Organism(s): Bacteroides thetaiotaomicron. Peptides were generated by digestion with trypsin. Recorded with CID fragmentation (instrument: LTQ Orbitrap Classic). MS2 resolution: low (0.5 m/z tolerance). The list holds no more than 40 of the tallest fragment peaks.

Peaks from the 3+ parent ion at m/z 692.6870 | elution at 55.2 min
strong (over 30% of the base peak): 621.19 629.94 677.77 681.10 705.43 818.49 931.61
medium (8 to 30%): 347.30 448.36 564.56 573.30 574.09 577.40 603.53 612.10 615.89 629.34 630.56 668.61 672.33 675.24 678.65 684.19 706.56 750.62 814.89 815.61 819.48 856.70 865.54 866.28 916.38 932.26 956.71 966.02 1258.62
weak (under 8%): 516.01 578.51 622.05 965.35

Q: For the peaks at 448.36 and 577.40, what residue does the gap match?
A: Measured gap 129.04 versus residue mass 129.04: a match to glutamate (E).

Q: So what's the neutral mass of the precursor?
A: It is 2075.039 Da, since (m/z − 1.00728) × 3 gives that value.

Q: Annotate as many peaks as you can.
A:
mz,ion
347.30,y3
448.36,y4
516.01,b9++
564.56,b10-H2O++
573.30,b10++
577.40,y5
578.51,y5 M+1
629.94,b11++
681.10,y12++
705.43,y6
706.56,y6 M+1
750.62,b13++
818.49,y7
819.48,y7 M+1
856.70,b15-H2O++
865.54,b15++
916.38,b8
931.61,y8
956.71,b17-H2O++
965.35,b17++
1258.62,b11

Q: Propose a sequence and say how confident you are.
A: LTTDREEANDLLQETSLK (secure)

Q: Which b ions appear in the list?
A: b8, b9, b10, b11, b13, b15 and b17.